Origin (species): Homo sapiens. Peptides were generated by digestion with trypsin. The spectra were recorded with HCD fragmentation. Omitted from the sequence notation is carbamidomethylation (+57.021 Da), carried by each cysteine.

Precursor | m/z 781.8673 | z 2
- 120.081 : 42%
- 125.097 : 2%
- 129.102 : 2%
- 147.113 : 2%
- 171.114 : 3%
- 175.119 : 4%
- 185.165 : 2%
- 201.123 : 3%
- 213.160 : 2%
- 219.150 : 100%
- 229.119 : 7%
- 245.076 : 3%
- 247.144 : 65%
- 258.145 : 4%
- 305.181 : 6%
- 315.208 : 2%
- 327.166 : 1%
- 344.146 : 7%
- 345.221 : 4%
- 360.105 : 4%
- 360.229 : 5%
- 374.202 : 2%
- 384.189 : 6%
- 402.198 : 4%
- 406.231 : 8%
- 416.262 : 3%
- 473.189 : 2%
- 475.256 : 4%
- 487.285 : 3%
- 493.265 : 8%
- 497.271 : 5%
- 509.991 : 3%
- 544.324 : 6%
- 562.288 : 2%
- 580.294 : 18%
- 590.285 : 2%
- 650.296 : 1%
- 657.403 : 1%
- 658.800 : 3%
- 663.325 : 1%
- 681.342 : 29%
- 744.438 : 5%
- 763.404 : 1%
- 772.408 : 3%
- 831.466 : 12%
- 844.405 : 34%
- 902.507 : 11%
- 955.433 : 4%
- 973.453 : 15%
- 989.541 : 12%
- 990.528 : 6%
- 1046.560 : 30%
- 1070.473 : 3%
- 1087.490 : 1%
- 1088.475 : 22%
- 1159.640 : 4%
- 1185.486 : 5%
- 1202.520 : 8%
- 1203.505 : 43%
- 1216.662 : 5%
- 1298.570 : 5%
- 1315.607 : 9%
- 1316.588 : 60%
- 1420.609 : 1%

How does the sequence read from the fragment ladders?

For precursor m/z 781.8673 and charge 2+: neutral mass 1561.720 Da.

y ions read from the C-terminal end; the starting point is water plus a proton (19.018):
y1 147.113: +128.095 = K
y3 305.181: +158.068 = possibly A + S, or G + T
y4 406.231: +101.050 = T
y5 493.265: +87.034 = S
y6 580.294: +87.029 = S
y7 681.342: +101.048 = T
y8 844.405: +163.063 = Y
y9 973.453: +129.048 = maybe E
y10 1088.475: +115.022 = D
y11 1203.505: +115.030 = D
y12 1316.588: +113.083 = L/I
From the final y ion to the whole peptide (MH+): 246.14 = possibly F + V

b-ion series, N-terminus onward, starting at 1.007 (a proton):
b2 247.144: +246.137 = possibly F + V
b3 360.229: +113.085 = L/I
b4 475.256: +115.027 = D
b5 590.285: +115.029 = D
b? 1070.473: +480.188 = a gap (residues unknown)

Result: (246.137 Da)LDD(129.048 Da)YTSST(158.068 Da)K, incomplete where a mass is shown. I and L are not distinguished.

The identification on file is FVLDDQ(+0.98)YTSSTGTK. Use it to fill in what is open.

FV weighs 246.137, for the gap of 246.137.
Q(+0.98) weighs 129.043, for the gap of 129.048.
GT weighs 158.069, for the gap of 158.068.
Total: 1561.715 Da calculated, 1561.720 Da from the precursor.

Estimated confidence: 99%
Marked peaks:
- a2, 219.15
- b2, 247.14
- y12, 1316.59
- y11, 1203.51
- immonium F, 120.08
- y8, 844.41
- y7, 681.34
- y10, 1088.48
- y6, 580.29
- y9, 973.45
- y4, 406.23
- y5, 493.27
- int(LDD), 344.15
- int(LD), 229.12
- y3, 305.18
- b3, 360.23
- y12-H2O, 1298.57
- y11-H2O, 1185.49
- b4, 475.26
- int(DDQ(+0.98)), 360.11
- y9-H2O, 955.43
- int(DQ(+0.98)), 245.08
- y12++, 658.80
- b9, 1070.47
- int(LD-CO), 201.12
- y1, 147.11
- b5, 590.29
- y6-H2O, 562.29
- int(VL), 213.16
- int(LDDQ(+0.98)), 473.19
- y1-H2O, 129.10
- int(VL-CO), 185.17
- y7-H2O, 663.33